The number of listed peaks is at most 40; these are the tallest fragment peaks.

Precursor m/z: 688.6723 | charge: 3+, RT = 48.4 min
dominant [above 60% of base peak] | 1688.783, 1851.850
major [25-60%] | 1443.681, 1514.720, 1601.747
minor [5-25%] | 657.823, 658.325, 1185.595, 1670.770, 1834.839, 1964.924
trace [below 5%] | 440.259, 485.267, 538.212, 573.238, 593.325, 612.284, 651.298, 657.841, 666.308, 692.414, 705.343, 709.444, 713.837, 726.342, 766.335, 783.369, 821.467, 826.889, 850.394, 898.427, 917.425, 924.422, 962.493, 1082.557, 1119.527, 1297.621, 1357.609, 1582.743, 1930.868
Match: VLYSSAEESEMELRPAPR
Certainty: secure, 99%
Monoisotopic mass: 2062.9994 Da; Intensity explained: 89%; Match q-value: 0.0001; Protein match: Fibronectin (fn1b, A0A8C9ZX75); Neutral mass: 2062.995 Da
Peak identities: 1851.850 [y16] | 1688.783 [y15] | 1601.747 [y14] | 1443.681 [y12] | 1514.720 [y13] | 1964.924 [y17] | 1185.595 [y10] | 658.325 [y11^2+ 13C] | 1670.770 [y15-H2O] | 657.823 [y11^2+] | 440.259 [y4] | 917.425 [y16-H2O^2+] | 821.467 [y7-NH3] | 709.444 [y6] | 692.414 [y6-NH3] | 1297.621 [y11-NH3] | 713.837 [y12-NH3^2+] | 485.267 [y8^2+]

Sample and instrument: The proteins underwent trypsin digestion. Instrument | timsTOF Pro.